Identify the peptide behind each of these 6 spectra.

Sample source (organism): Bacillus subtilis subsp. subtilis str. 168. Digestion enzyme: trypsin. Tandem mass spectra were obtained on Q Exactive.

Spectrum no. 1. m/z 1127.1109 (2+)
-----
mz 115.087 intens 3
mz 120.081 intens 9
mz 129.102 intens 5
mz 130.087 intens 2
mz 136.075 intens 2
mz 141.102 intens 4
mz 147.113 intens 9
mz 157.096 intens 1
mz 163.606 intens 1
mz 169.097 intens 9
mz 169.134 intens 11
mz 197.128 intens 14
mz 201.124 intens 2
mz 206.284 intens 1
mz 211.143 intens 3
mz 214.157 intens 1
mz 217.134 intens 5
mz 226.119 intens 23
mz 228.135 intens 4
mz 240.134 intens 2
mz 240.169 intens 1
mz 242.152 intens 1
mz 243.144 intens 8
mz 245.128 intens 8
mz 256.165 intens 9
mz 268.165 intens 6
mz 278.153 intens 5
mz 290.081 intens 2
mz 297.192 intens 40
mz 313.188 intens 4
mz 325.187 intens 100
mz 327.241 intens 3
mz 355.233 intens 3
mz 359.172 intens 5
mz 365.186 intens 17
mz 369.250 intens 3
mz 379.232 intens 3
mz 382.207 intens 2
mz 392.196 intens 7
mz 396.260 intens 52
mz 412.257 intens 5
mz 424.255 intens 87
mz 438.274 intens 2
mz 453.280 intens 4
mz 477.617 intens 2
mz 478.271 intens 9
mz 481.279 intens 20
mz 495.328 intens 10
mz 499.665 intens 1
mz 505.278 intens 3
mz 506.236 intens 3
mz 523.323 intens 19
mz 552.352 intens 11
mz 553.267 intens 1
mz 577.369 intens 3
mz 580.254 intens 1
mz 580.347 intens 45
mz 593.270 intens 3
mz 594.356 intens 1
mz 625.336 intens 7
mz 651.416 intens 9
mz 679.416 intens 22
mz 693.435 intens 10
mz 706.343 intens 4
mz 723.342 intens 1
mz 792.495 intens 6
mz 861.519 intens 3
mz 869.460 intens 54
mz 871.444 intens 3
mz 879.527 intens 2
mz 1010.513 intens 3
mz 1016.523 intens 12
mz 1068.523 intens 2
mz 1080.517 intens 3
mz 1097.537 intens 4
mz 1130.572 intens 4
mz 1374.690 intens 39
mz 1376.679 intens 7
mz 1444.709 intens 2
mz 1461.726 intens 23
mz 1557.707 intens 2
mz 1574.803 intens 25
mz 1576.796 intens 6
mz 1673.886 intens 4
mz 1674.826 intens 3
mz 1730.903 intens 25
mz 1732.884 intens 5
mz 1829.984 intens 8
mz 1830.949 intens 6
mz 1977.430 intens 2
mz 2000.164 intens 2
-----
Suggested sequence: VPAGVVGVISPFNFPFFLSMK
Chance of being right: 99%
PTMs: none
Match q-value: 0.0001
Species: Bacillus subtilis
Annotation:
120.081	imm. F
129.102	y1-H2O
130.087	y1-NH3
141.102	int. PA-CO
147.113	y1
157.096	int. GV
169.097	int. PA
169.134	a2
197.128	b2
201.124	int. IS
217.134	int. PF-CO
226.119	int. PAG
228.135	int. AGV
240.169	a3
245.128	int. PF
256.165	int. GVV
268.165	b3
278.153	y2
297.192	a4
313.188	int. GVVG
325.187	b4
355.233	int. VVGV
359.172	int. PFN
365.186	y3
369.250	int. VGVI
392.196	int. FPF
396.260	a5
424.255	b5
478.271	y4
481.279	int. PAGVVG
495.328	a6
505.278	int. PFFL
506.236	int. PFNF
523.323	b6
552.352	a7
580.347	b7
625.336	y5
651.416	a8
679.416	b8
792.495	b9
861.519	b10-H2O
869.460	y7
879.527	b10
1016.523	y8
1130.572	y9
1374.690	y11
1444.709	y12-NH3
1461.726	y12
1574.803	y13
1673.886	y14
1730.903	y15
1829.984	y16

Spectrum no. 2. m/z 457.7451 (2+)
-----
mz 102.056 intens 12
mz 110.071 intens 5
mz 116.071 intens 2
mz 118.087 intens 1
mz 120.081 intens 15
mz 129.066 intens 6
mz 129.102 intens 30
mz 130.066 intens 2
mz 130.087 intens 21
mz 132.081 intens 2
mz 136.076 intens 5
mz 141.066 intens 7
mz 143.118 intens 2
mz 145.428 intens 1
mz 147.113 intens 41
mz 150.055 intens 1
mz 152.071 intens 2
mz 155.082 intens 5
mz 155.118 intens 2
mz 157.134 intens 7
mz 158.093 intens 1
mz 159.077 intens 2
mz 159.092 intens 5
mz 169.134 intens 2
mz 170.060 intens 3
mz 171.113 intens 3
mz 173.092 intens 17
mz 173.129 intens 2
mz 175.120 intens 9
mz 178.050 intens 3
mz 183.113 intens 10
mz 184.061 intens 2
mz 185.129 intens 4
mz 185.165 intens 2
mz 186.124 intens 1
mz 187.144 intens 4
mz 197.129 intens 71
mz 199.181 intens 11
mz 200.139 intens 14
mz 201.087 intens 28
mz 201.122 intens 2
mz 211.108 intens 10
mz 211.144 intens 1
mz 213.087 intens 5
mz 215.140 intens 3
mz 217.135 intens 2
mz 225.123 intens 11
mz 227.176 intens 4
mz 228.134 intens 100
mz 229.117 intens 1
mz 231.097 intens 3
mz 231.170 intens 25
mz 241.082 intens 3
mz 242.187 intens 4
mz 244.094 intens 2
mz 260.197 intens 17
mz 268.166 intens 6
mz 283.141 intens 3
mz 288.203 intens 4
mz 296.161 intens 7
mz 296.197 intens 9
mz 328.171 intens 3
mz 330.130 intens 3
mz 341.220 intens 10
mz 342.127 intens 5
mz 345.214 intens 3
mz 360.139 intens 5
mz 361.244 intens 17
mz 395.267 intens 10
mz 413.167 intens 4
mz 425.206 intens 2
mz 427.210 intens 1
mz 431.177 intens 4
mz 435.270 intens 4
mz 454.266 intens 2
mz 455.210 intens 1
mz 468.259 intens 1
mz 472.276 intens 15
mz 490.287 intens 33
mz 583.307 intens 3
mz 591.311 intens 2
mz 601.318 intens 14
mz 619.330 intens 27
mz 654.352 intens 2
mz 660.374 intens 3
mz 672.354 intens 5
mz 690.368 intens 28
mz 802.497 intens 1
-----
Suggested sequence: [Gln->pyro-Glu]-QLAEETLK
Chance of being right: 99%
PTMs: cyclisation to pyroglutamate on the N-terminus
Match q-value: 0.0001
Species: Bacillus subtilis
Annotation:
102.056	imm. E
129.102	y1-H2O
130.087	y1-NH3
147.113	y1
197.129	a2
225.123	b2
242.187	y2-H2O
260.197	y2
268.166	a3
296.161	b3
330.130	int. AEE
342.127	int. EET-H2O
360.139	int. EET
361.244	y3
425.206	b4
431.177	int. AEET
472.276	y4-H2O
490.287	y4
601.318	y5-H2O
619.330	y5
672.354	y6-H2O
690.368	y6

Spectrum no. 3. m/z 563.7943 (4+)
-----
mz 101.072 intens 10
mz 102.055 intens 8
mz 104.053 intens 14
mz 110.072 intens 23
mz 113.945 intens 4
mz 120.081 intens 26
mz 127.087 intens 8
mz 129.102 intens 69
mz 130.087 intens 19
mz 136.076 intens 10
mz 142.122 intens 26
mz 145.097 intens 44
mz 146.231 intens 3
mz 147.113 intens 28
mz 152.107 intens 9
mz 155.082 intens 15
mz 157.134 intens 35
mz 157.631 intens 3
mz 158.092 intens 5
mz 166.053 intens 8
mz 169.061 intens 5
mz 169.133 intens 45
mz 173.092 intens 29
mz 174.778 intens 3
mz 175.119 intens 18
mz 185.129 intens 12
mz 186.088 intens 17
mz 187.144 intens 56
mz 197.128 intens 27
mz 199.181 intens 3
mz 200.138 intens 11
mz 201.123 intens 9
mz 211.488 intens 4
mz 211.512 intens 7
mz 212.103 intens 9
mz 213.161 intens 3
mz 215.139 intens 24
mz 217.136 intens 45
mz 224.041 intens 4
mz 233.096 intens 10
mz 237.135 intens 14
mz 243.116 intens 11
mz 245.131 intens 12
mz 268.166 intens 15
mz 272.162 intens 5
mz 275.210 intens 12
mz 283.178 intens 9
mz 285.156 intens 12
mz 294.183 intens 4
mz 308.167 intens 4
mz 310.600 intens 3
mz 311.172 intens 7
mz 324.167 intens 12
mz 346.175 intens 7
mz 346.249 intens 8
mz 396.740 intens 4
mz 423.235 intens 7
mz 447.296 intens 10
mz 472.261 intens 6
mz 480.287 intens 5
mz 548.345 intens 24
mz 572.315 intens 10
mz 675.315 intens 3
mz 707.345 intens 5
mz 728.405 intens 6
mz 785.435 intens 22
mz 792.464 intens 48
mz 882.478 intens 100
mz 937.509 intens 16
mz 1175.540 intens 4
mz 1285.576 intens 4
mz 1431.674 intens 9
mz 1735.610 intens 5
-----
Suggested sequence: ITALSVHVHDEEEPFTTAKK
Chance of being right: 90%
PTMs: none
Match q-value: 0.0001
Species: Bacillus subtilis
Annotation:
102.055	imm. E
110.072	imm. H
120.081	imm. F
129.102	y1-H2O
130.087	y1-NH3
147.113	y1
187.144	a2
197.128	b2-H2O
215.139	b2
268.166	b3-H2O
272.162	int. ALS
275.210	y2
324.167	int. SVH
346.249	y3
396.740	y7²⁺
423.235	int. SVHV
447.296	y4
548.345	y5
707.345	y12-H2O²⁺
792.464	y7
1431.674	y12

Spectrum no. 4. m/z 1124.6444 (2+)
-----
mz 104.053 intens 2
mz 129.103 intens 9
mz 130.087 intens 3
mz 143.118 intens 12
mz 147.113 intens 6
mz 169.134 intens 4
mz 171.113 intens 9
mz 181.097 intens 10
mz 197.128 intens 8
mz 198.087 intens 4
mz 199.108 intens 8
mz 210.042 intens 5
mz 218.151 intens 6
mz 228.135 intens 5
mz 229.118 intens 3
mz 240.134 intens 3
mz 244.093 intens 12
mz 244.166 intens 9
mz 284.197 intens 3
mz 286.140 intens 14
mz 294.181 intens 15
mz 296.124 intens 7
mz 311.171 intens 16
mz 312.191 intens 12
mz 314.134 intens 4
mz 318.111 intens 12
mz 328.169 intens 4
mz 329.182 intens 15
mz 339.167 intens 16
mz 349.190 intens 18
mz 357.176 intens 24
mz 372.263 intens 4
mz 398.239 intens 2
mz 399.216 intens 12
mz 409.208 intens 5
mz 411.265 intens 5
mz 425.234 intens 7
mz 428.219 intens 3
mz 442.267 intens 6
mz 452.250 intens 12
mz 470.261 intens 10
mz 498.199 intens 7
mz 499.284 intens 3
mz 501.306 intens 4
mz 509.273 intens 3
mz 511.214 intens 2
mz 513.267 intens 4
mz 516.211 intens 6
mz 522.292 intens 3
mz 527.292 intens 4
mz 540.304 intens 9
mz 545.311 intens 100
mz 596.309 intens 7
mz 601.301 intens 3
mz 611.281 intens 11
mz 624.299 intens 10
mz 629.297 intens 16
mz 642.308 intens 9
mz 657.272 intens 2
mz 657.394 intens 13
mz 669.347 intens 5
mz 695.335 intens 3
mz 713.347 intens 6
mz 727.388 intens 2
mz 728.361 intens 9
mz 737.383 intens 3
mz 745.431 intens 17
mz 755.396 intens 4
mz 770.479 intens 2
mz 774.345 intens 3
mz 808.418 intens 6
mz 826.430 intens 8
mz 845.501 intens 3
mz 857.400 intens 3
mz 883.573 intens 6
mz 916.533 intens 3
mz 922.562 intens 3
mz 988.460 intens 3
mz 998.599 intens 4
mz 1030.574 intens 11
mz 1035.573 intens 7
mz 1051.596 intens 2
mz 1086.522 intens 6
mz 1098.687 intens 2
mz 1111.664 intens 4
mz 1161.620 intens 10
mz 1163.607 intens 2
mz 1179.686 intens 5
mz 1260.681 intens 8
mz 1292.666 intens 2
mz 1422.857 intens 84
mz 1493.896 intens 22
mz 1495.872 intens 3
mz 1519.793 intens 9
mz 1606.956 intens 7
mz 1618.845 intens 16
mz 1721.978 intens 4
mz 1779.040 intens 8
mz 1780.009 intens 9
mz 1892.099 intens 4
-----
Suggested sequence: EGGILGDLAPTLLDLLGVEKPK
Chance of being right: 99%
PTMs: none
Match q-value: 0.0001
Species: Bacillus subtilis
Annotation:
129.103	y1-H2O
130.087	y1-NH3
147.113	y1
228.135	int. GGI
244.093	b3
244.166	y2
284.197	int. GIL
286.140	int. LGD
294.181	int. PTL-H2O
312.191	int. PTL
329.182	a4
339.167	b4-H2O
357.176	b4
372.263	y3
442.267	a5
452.250	b5-H2O
470.261	b5
501.306	y4
509.273	b6-H2O
527.292	b6
540.304	int. PTLLD
624.299	b7-H2O
642.308	b7
657.394	y6
737.383	b8-H2O
755.396	b8
770.479	y7
808.418	b9-H2O
826.430	b9
883.573	y8
998.599	y9
1051.596	b21²⁺
1111.664	y10
1422.857	y13
1493.896	y14
1606.956	y15
1721.978	y16
1779.040	y17
1892.099	y18

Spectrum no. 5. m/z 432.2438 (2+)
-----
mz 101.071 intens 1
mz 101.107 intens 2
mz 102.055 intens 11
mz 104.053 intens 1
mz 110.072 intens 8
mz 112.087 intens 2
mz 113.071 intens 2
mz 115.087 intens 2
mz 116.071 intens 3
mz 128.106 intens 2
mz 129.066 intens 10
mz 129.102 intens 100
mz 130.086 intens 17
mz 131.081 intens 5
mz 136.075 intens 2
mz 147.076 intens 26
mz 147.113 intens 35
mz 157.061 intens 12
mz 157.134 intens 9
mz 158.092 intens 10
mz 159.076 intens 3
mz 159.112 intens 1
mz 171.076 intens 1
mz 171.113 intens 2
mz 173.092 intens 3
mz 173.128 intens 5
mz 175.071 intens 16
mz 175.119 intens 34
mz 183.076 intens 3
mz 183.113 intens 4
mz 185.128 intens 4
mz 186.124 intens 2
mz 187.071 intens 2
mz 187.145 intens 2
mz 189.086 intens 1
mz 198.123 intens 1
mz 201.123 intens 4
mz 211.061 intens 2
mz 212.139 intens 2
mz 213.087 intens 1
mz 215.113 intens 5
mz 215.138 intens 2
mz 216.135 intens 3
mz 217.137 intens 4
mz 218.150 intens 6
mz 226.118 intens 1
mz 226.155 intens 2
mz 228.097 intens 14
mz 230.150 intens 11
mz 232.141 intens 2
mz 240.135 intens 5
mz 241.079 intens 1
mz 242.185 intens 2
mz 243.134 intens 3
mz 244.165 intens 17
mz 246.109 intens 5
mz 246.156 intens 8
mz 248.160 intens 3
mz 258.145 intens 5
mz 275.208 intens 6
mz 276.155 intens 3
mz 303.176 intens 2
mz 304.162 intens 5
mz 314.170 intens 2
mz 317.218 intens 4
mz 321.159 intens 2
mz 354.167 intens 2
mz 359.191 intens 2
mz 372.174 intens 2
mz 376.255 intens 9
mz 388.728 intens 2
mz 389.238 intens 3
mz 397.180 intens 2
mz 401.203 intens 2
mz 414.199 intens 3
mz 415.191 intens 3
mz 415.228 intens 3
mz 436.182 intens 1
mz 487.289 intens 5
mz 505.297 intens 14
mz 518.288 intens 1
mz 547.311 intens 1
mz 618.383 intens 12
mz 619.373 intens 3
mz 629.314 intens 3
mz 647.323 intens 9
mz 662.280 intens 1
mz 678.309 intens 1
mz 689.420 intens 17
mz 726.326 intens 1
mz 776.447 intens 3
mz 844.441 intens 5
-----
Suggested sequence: SSAIETKK
Chance of being right: 99%
PTMs: none
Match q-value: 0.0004
Species: Bacillus subtilis
Annotation:
101.107	imm. K
102.055	imm. E
129.102	y1-H2O
130.086	y1-NH3
147.076	a2
147.113	y1
157.061	b2-H2O
175.071	b2
228.097	b3-H2O
246.109	b3
275.208	y2
314.170	int. AIE
359.191	b4
376.255	y3
388.728	y7²⁺
401.203	int. SAIE
487.289	y4-H2O
505.297	y4
618.383	y5
689.420	y6
776.447	y7

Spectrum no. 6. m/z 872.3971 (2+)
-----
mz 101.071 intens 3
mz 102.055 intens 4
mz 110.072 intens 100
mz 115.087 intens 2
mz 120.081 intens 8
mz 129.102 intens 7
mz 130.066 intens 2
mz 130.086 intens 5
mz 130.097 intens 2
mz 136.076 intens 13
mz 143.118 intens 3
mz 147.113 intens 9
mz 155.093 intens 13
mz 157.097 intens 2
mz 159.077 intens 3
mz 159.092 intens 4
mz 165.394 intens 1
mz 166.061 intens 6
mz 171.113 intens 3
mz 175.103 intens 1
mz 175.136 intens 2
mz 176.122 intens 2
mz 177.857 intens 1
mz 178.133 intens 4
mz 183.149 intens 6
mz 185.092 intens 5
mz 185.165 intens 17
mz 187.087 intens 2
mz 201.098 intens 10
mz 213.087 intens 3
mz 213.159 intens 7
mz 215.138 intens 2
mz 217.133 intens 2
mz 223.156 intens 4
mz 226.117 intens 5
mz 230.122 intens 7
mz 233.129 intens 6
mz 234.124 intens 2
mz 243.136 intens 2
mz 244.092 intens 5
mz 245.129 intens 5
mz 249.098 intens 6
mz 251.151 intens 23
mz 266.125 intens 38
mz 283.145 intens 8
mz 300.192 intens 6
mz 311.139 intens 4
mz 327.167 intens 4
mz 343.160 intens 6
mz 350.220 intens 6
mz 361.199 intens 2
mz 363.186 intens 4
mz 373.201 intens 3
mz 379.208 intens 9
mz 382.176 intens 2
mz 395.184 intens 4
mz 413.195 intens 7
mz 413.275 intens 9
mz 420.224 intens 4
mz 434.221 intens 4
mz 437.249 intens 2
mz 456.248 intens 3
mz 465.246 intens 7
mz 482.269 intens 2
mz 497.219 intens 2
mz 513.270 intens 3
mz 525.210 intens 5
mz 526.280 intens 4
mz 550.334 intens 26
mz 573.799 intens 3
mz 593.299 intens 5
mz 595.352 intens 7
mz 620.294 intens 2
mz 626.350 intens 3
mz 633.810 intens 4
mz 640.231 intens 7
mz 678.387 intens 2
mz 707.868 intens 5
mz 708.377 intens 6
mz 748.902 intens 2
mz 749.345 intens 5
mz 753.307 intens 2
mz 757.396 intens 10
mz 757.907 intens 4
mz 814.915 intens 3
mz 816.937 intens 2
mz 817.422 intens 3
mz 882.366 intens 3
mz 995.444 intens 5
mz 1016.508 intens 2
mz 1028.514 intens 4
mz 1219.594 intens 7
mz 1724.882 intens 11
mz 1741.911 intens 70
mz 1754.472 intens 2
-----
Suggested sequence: [Gln->pyro-Glu]-QFEHDIEIWEASEK
Chance of being right: 99%
PTMs: cyclisation to pyroglutamate on the N-terminus
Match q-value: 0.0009
Species: Bacillus subtilis
Annotation:
101.071	imm. Q
102.055	imm. E
110.072	imm. H
120.081	imm. F
129.102	y1-H2O
130.086	y1-NH3
147.113	y1
159.092	imm. W
363.186	y3
434.221	y4
525.210	b4
640.231	b5
749.345	y6
753.307	b6
882.366	b7
995.444	b8
1219.594	y10